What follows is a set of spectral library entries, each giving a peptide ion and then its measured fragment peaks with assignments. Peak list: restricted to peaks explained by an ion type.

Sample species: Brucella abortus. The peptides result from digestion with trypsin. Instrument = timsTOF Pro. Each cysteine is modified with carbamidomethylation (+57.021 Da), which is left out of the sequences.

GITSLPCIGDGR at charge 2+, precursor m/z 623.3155
232.141 4 y2
272.160 2 b3
341.181 8 b4-H2O
359.191 3 b4
387.684 14 y7 2+
454.268 5 b5-H2O
538.260 5 y10 2+
677.300 11 y6
756.353 2 y7-H2O
757.322 2 y7-NH3
774.356 100 y7
887.441 16 y8
974.475 12 y9
1075.521 4 y10
Conf.: secure

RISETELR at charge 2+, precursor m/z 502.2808
288.204 4 y2
486.273 1 b4
493.273 2 p-H2O 2+
493.770 5 p-NH3 2+
518.295 1 y4
570.287 2 b5-NH3
587.314 2 b5
688.361 7 a6
698.337 2 b6-H2O
716.356 11 b6
734.366 4 y6
829.438 2 b7
847.452 3 y7
1003.557 100 p
Conf.: probable
Other contenders: RISETEIR (outside chance)